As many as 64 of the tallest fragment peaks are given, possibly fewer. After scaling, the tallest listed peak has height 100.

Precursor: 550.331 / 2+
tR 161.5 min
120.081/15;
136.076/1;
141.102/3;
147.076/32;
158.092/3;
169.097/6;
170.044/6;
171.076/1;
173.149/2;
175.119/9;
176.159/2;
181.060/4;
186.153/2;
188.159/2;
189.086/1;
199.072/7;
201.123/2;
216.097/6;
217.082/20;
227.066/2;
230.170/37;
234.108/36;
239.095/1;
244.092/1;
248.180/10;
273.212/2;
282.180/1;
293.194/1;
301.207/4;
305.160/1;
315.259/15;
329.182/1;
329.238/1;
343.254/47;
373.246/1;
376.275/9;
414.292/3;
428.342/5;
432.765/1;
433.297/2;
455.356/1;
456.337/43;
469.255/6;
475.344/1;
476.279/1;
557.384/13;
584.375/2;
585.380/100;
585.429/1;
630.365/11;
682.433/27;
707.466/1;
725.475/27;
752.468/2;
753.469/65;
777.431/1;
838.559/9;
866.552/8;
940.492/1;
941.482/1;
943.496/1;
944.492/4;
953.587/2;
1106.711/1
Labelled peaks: 147.076 = y1 +Q, 234.108 = y2 +S, 343.254 = b1 +(+229.16)-L, 456.337 = b2 +L, 585.380 = b3 +E, 682.433 = b4 +P, 753.469 = b5 +A, 866.552 = b6 +L, 953.587 = b7 +S, 216.097 = y2-H2O, 217.082 = y2-NH3, 329.182 = y3-H2O, 315.259 = a1, 428.342 = a2, 557.384 = a3, 725.475 = a5, 838.559 = a6, 141.102 = int(PA-CO), 169.097 = int(PA), 201.123 = int(LS), 282.180 = int(PAL), 230.170 = intact tag
First choice: (+229.16)-LLEPALSQ (0.99)
Mods: a TMT 6/10/11-plex tag on the N-terminus
Formula: C47[13C]4H87N10[15N]O15
Calculated monoisotopic mass: 1098.6488 Da
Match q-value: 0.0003
Taxon: Homo sapiens
Order not shown by the fragments: none

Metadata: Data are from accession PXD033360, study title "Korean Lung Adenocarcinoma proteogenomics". This one is from Homo sapiens. Conditions of this sample: material: lung tissue; clinical group: never-smoker lung adenocarcinoma without EGFR or ALK alteration; extract: tryptic peptides, high-pH reversed-phase fraction, global proteome; fraction: 21. The protease used was trypsin. Fragmentation by HCD; spectra measured on Q Exactive.